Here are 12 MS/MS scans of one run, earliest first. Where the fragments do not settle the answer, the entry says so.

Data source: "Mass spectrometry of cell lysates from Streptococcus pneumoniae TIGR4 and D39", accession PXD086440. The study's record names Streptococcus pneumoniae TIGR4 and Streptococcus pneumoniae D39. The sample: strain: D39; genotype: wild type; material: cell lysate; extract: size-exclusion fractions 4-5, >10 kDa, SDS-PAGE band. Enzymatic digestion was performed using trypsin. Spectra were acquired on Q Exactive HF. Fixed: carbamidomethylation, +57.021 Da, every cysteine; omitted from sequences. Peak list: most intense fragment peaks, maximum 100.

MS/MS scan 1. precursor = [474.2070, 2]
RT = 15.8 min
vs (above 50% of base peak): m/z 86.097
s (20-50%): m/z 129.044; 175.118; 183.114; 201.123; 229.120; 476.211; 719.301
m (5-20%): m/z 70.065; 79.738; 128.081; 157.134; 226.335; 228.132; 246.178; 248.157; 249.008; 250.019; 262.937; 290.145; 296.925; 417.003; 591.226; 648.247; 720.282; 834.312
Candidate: LDAGDGEDR
Assignment confidence: very strong, 99%
Protein: Methionine--tRNA ligase (metG, P67580); Position in protein: 590-598; Residues the ladder does not order: G6-E7
Fragment annotation:
86.10: imm(L/I)
175.12: y1
201.12: a2
229.12: b2
290.15: y2
476.21: y4
591.23: y5
648.25: y6
719.30: y7
834.31: y8

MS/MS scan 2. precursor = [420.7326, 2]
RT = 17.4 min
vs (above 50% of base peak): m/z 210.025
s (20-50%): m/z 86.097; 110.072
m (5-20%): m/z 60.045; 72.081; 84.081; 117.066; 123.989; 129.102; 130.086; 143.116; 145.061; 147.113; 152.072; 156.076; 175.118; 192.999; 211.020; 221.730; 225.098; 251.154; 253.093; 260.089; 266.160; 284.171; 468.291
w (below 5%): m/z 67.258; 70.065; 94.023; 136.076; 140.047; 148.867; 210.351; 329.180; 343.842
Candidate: SGDLAIHK
Assignment confidence: very strong, 98%
Protein: DEAD-box ATP-dependent RNA helicase CshB (cshB, A0A0H2ZPR8); Position in protein: 139-146; Residues the ladder does not order: S1-G2, A5-I6
Fragment annotation:
60.05: a1
84.08: imm(K-NH3)
86.10: imm(L/I)
110.07: imm(H)
117.07: a2
129.10: y1-H2O
130.09: y1-NH3
145.06: b2
147.11: y1
260.09: b3
266.16: y2-H2O
284.17: y2
468.29: y4

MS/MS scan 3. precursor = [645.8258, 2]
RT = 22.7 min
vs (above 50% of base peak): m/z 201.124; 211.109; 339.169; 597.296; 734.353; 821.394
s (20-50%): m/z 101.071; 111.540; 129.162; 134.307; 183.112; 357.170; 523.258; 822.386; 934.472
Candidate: EVQLSHGTYTR
Assignment confidence: strong, 90%
Protein: Oligoendopeptidase F (pepF, A0A0H2ZL72); Position in protein: 191-201; Residues the ladder does not order: E1-Q3, G7-R11
Fragment annotation:
101.07: imm(Q)
201.12: a2
211.11: b2-H2O
339.17: b3-H2O
357.17: b3
523.26: y4-NH3
597.30: y5
734.35: y6
821.39: y7
934.47: y8

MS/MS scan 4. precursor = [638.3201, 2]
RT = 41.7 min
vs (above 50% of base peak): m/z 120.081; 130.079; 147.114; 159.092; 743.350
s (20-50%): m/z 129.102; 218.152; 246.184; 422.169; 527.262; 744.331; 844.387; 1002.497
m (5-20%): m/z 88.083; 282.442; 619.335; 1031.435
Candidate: RAPSDTDTWVK
Assignment confidence: strong, 90%
Protein: 1,4-beta-N-acetylmuramidase, putative (lytC, A0A0H2ZNC0); Position in protein: 397-407; Residues the ladder does not order: R1-D5, T6-T8
Fragment annotation:
129.10: y1-H2O
147.11: y1
159.09: imm(W)
246.18: y2
527.26: b5
844.39: b8

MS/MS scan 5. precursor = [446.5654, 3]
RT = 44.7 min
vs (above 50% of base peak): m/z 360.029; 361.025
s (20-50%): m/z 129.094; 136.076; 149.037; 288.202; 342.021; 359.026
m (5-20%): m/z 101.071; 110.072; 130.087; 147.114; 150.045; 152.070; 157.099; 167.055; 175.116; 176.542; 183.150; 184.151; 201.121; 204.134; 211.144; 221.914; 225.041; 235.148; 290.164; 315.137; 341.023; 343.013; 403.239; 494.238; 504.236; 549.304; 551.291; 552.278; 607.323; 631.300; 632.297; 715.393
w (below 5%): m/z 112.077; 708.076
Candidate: GEHIGLVGANGEGK
Assignment confidence: strong, 90%
Protein: ABC transporter, ATP-binding protein (SPD_0671, A0A0H2ZN36); Position in protein: 29-42; Residues the ladder does not order: G1-G5, G8-A9, N10-E12
Fragment annotation:
110.07: imm(H)
130.09: y1-NH3
147.11: y1
204.13: y2
494.24: b5
504.24: y5
607.32: b6
632.30: y7

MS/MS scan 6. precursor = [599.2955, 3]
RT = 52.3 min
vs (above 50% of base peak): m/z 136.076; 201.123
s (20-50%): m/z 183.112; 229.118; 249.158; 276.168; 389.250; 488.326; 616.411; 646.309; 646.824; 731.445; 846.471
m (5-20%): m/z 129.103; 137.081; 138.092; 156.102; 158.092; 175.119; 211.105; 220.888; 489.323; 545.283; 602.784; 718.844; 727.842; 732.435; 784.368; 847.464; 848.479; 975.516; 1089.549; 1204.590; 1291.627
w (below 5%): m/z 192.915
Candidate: EVLYSDNEDDKVITR
Assignment confidence: very strong, 99%
Protein: Valine--tRNA ligase (valS, Q97S45); Position in protein: 658-672; Residues the ladder does not order: E1-V2
Fragment annotation:
136.08: imm(Y)
137.08: imm(Y) 13C
158.09: y1-NH3
175.12: y1
201.12: a2
211.11: b2-H2O
229.12: b2
276.17: y2
389.25: y3
488.33: y4
545.28: y9++
602.78: y10++
616.41: y5
646.31: y11++
718.84: y12-H2O++
727.84: y12++
731.45: y6
846.47: y7
975.52: y8
1089.55: y9
1204.59: y10
1291.63: y11

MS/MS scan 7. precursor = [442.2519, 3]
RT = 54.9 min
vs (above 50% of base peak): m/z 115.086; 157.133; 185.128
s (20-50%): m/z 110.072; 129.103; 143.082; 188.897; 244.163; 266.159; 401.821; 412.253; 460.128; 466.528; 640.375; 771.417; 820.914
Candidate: AALALNMDIHKK
Assignment confidence: weak, 45%
Lower-ranked matches: AALALNMDLHKK, weak, 45%
Fragment annotation, assuming the first:
110.07: imm(H)
115.09: a2
129.10: y1-H2O
143.08: b2
412.25: internal LALN
640.38: y5
771.42: y6

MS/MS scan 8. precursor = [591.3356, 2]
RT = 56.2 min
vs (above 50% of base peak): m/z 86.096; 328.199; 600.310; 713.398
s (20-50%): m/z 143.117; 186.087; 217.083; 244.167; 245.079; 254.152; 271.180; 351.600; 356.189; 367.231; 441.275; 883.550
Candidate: AGGLGIIGGGNAPK
Assignment confidence: strong, 90%
Protein: Probable nitronate monooxygenase (fabK, A0A0H2ZNM6); Position in protein: 35-48; Residues the ladder does not order: A1-G3, L4-G5, G8-A12, P13-K14
Fragment annotation:
86.10: imm(L/I)
186.09: b3
244.17: y2
328.20: a5
356.19: b5
600.31: y7
713.40: y8

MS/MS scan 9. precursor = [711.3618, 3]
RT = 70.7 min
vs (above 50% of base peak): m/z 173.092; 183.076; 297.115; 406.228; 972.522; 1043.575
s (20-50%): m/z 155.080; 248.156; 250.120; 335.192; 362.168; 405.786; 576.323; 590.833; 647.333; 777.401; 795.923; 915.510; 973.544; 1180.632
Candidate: EANYTM(ox)LLHAGPEIAVASTK
Assignment confidence: weak, 45%
Lower-ranked matches: EANYTM(ox)ILHAGPEIAVASTK, weak, 45%
Fragment annotation, assuming the first:
155.08: internal GP
173.09: a2
183.08: b2-H2O
248.16: y2
297.12: b3-H2O
335.19: y3
406.23: y4
915.51: y9
972.52: y10
1043.58: y11
1180.63: y12

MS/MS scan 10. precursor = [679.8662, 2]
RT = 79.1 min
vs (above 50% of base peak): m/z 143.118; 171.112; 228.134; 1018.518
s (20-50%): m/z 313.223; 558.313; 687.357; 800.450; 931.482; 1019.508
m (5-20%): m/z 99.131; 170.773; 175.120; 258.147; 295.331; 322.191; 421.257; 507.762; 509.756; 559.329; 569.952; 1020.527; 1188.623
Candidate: VAGISMLEHVFR
Assignment confidence: very strong, 99%
Protein: Bifunctional protein GlmU (glmU, Q04KU2); Position in protein: 27-38; Residues the ladder does not order: V1-A2
Fragment annotation:
143.12: a2
171.11: b2
175.12: y1
228.13: b3
258.15: internal GIS
322.19: y2
421.26: y3
509.76: y8++
558.31: y4
687.36: y5
800.45: y6
931.48: y7
1018.52: y8
1188.62: y10

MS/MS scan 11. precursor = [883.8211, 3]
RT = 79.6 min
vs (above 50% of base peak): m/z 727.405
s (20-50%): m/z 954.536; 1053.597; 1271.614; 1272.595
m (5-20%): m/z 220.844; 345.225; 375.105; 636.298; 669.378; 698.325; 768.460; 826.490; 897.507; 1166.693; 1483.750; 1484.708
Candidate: KAVEAGLVESGDDIVIVAGVPVGEAVR
Assignment confidence: strong, 90%
Protein: Pyruvate kinase (pyk, A0A0H2ZQE0); Position in protein: 465-491; Residues the ladder does not order: K1-V8, S10-D13, I14-V15, A18-G19, P21-E24, A25-R27
Fragment annotation:
345.23: y3
636.30: b13++
727.41: y7
768.46: b8
826.49: y8
897.51: b9
954.54: y10
1053.60: y11
1166.69: y12
1271.61: b13
1483.75: b15

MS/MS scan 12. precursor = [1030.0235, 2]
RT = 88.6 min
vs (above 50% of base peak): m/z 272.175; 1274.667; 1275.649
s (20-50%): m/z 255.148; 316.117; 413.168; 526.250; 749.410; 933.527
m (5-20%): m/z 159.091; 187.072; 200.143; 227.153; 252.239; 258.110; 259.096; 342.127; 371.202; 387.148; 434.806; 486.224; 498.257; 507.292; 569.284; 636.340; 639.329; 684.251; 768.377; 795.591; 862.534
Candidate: WLAGEEVPEDAILENFVK
Assignment confidence: strong, 90%
Protein: Endopeptidase O (pepO, A0A0H2ZQ35); Position in protein: 50-67; Residues the ladder does not order: W1-A3, G4-V7, P8-D10, A11-I12, N15-K18
Fragment annotation:
159.09: imm(W)
272.18: a2
342.13: internal PED
371.20: b3
387.15: internal AGEE
507.29: y4
526.25: internal PEDAI
636.34: y5
639.33: internal PEDAIL
749.41: y6
933.53: y8
1274.67: y11